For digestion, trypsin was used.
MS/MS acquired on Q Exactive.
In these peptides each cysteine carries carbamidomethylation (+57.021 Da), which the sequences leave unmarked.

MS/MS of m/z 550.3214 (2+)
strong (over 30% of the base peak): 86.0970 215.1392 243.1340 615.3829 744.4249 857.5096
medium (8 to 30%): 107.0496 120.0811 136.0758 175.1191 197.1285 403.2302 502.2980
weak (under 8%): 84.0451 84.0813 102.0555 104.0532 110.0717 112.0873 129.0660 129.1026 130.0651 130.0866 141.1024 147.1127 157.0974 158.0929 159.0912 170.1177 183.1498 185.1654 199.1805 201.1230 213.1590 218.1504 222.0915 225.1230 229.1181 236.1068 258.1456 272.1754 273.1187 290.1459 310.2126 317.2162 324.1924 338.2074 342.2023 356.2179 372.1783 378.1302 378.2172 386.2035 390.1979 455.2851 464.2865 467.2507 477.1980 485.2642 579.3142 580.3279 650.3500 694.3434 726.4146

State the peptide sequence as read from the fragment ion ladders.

Precursor m/z = 550.3214, charge = 2+, neutral mass = 1098.628 Da.

y series read C-terminus first; origin at water plus a proton (19.018):
y1 175.1191: +156.1013 = R
y2 290.1459: +115.0268 = D
y3 403.2302: +113.0843 = L/I
y4 502.2980: +99.0678 = V
y5 615.3829: +113.0849 = L/I
y6 744.4249: +129.0420 = E
y7 857.5096: +113.0847 = L/I
Remainder from the last y ion to MH+: 242.13 = a gap that could be E + L/I, or K + N

b ladder, starting at 1.007 for a proton, read from the N-terminus:
b2 243.1340: +242.1267 = a gap that could be E + L/I, or K + N
b3 356.2179: +113.0839 = L/I
b4 485.2642: +129.0463 = E

From these steps alone: [gap 242.1267]LELVLDR. Read L as L or I.

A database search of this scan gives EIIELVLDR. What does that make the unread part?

EI accounts for the 242.1267 gap (calc. 242.127).
Peptide mass: 1098.628 Da (calculated).

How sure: confident, 99%
Peaks accounted for: imm(L/I) = 86.0970 | a2+ = 215.1392 | y6+ = 744.4249 | b2+ = 243.1340 | y5+ = 615.3829 | y7+ = 857.5096 | y1+ = 175.1191 | y4+ = 502.2980 | y3+ = 403.2302 | b3-H2O+ = 338.2074 | b3+ = 356.2179 | y6-H2O+ = 726.4146 | b2-H2O+ = 225.1230 | a1+ = 102.0555 | y2+ = 290.1459 | y3-NH3+ = 386.2035 | b4-H2O+ = 467.2507 | imm(E-H2O) = 84.0451 | y2-NH3+ = 273.1187 | b4+ = 485.2642 | int(LV) = 213.1590 | int(LV-CO) = 185.1654 | y1-NH3+ = 158.0929 | int(ELV) = 342.2023 | int(ELV-H2O) = 324.1924 | imm(R-NH3) = 112.0873 | int(IELV) = 455.2851 | int(LD) = 229.1181 | int(LD-CO) = 201.1230